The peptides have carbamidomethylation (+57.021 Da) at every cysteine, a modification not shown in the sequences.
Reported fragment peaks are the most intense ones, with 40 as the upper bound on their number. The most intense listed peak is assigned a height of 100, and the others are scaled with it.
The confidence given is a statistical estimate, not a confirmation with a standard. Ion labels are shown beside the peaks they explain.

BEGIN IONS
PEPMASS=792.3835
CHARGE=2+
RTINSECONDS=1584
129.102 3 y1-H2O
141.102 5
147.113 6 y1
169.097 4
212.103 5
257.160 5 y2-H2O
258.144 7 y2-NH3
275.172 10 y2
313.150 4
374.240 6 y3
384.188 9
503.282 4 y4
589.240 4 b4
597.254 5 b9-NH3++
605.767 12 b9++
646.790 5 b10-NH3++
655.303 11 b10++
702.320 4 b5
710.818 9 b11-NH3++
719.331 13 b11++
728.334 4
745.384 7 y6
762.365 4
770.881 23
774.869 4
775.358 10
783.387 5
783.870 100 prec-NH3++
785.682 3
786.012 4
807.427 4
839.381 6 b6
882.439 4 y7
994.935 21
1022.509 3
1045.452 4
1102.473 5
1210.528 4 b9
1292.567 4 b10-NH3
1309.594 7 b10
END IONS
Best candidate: (+43.01)-RMEELHNQEVQK - near certain, 99%
PTMs: carbamylation on the N-terminus | Formula: C64H106N22O23S | Calculated mass: 1582.7522 Da | Bonds covered: 7 of 11 | Protein's organism: Homo sapiens | Neutral mass: 1582.752 Da | Order not shown by the fragments: R1-E4, N7-Q8

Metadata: This one is from Homo sapiens. Sample conditions: strain: U2OS; treatment: hydroxyurea; time: 2 h; extract: His10-SUMO-2 conjugate purification (denaturing). The peptides come from proteins digested with trypsin. Fragmentation technique: HCD.